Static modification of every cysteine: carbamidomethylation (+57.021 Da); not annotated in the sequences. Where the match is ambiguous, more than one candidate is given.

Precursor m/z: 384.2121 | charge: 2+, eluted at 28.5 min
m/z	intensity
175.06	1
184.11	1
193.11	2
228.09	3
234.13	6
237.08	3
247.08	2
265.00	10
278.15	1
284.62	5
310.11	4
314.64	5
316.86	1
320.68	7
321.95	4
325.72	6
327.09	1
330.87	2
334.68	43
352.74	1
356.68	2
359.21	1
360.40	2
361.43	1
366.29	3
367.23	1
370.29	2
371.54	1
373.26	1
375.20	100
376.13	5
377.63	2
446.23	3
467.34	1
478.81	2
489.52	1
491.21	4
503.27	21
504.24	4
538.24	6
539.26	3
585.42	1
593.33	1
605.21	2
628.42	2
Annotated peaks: 446.23 is y4 | 503.27 is y5 | 320.68 is y6^2 | 265.00 is b2 | 321.95 is b3 | 228.09 is y2-18 | 237.08 is a2 | 375.20 is prec-18^2
Interpretation: (fo)-VHGSLAR (highly likely, 85%)
PTMs: formylation on the N-terminus
Molecular formula: C32H54N12O10
Calculated monoisotopic mass: 766.4086 Da
Precursor mass error: +1.4 ppm
Explained intensity: 53%
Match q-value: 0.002
Taxon: Homo sapiens
Measured neutral mass: 766.410 Da
Stretches of unproven order: S4-R7

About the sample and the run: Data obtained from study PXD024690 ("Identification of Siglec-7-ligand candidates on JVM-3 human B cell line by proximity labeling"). Taxonomy: Homo sapiens. Sample conditions: strain: JVM-3; material: cells; treatment: Siglec-7-Fc bait; extract: streptavidin pull-down of proximity-biotinylated proteins. For digestion, trypsin was used. The instrument was LTQ Orbitrap Elite, and the fragmentation method was CID. Fragments were measured at unit resolution, so match them within 0.5 m/z.